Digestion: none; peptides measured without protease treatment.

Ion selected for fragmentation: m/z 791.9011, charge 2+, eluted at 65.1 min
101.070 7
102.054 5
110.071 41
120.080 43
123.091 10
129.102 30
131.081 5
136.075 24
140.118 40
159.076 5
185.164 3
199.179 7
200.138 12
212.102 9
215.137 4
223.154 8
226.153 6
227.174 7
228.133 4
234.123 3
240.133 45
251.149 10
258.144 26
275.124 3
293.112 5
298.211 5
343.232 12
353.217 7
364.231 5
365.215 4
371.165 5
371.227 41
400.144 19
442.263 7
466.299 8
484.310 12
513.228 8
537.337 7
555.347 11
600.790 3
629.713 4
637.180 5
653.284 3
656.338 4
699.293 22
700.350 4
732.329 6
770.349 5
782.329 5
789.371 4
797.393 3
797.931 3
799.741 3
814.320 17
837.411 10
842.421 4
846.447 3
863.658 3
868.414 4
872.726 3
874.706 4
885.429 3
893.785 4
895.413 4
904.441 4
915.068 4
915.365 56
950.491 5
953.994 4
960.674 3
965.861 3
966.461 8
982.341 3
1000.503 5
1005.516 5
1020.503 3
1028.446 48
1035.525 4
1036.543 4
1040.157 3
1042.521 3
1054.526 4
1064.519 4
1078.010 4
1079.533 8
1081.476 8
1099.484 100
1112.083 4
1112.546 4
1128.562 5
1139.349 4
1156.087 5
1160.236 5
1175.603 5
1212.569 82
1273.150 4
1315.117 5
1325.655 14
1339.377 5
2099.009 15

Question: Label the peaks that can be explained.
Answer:
* 400.144 = y3 +HED
* 513.228 = y4 +L
* 699.293 = y6 +GE
* 814.320 = y7 +D
* 915.365 = y8 +T
* 1028.446 = y9 +L
* 1099.484 = y10 +A
* 1212.569 = y11 +I
* 1325.655 = y12 +I
* 159.076 = b2 +AS
* 258.144 = b3 +V
* 371.227 = b4 +I
* 484.310 = b5 +I
* 555.347 = b6 +A
* 1081.476 = y10-H2O
* 240.133 = b3-H2O
* 353.217 = b4-H2O
* 466.299 = b5-H2O
* 537.337 = b6-H2O
* 131.081 = a2
* 343.232 = a4
* 199.179 = int. II-CO
* 215.137 = int. LT
* 223.154 = int. LH-CO
* 227.174 = int. II
* 251.149 = int. LH
* 298.211 = int. IIA
* 102.054 = imm. E
* 110.071 = imm. H

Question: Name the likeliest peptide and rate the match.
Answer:
#1 ASVIIALTDGELHED	0.99

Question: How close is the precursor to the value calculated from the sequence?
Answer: Calculated m/z 791.9016 implies an error of -0.6 ppm.

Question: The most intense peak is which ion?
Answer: Peak at m/z 1099.484, assigned y10: the last 10 residues (ALTDGELHED), charge 1+.

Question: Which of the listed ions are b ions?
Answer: b2, b3, b4, b5 and b6.

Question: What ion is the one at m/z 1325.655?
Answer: mz=1325.655; ion=y12; description=the last 12 residues (IIALTDGELHED), charge 1+